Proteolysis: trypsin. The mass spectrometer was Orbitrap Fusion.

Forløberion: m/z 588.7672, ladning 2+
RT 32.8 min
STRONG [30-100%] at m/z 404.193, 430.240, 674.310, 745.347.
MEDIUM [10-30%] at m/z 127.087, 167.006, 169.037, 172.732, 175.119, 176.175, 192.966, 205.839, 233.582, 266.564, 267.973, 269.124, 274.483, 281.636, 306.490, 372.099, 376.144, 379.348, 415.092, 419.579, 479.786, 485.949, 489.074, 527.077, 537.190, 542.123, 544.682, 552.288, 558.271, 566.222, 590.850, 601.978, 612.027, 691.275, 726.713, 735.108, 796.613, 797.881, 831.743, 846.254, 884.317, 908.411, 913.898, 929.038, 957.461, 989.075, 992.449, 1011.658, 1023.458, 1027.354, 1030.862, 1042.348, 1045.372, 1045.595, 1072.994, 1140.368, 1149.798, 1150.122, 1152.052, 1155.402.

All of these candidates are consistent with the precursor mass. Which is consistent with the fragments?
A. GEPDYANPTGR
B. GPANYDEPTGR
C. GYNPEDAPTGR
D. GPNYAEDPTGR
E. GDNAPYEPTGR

The answer is D, GPNYAEDPTGR. Matching the b and y ions to the spectrum gives 2 for A, 3 for B, 3 for C, 6 for D and 2 for E.

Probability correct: 0.99
What each peak is:
175.12,y1
430.24,y4
674.31,y6
745.35,y7
908.41,y8
269.12,b3
127.09,a2